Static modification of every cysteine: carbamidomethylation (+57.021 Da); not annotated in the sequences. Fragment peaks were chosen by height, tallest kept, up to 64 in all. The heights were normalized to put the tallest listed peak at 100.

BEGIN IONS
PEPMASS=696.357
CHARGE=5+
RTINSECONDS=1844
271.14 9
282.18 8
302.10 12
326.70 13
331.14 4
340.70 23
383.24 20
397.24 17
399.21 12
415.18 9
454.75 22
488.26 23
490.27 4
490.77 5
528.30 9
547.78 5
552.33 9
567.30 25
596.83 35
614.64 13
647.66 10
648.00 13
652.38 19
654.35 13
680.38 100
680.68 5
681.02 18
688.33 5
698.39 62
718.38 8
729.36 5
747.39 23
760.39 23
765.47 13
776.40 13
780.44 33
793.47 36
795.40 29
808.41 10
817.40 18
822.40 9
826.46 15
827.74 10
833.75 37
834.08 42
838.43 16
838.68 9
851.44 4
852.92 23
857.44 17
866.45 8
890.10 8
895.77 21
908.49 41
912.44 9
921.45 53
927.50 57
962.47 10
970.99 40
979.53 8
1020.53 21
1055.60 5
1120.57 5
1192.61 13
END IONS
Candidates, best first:
* GAGGRPALLDADGSSIVVHANPDDHKTQPIGGAGAR (99%)
Modifications: none; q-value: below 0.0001; From protein: Superoxide dismutase [Cu-Zn] (sodC, P20379); Location: 132-167; Species: Caulobacter vibrioides; Residues the ladder does not order: G1-R5, P6-A7, P22-D23, P29-I30, G31-R36
Fragment annotation: y6 (488.26), y8 (698.39), y9 (826.46), y10 (927.50), y11 (1055.60), y11++ (528.30), y12++ (596.83), y13++ (654.35), y15++ (760.39), y16++ (817.40), y17++ (852.92), y18++ (921.45), y18+++ (614.64), y19++ (970.99), y19+++ (647.66), y20++ (1020.53), y20+++ (680.68), y21+++ (718.38), y22++ (1120.57), y22+++ (747.39), y23+++ (776.40), y24++ (1192.61), y24+++ (795.40), y25+++ (833.75), y26+++ (857.44), y27+++ (895.77), b5 (399.21), b7 (567.30), b8 (680.38), b8++ (340.70), b9 (793.47), b9++ (397.24), b10 (908.49), b10++ (454.75), b11 (979.53), b11++ (490.27), b12++ (547.78), b25+++ (808.41), y18-H2O++ (912.44), y19-NH3++ (962.47), a9 (765.47), internal PAL (282.18), internal DAD (302.10), internal LDAD (415.18), b11++ 13C (490.77), y19+++ 13C (648.00)

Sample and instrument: Sample origin: Caulobacter vibrioides. Experimental condition: strain: NA1000 derivative; material: cells; extract: anti-FLAG co-immunoprecipitation after formaldehyde crosslinking. Peptides were generated by digestion with trypsin. Instrument used: Q Exactive Plus. Fragmentation used: HCD.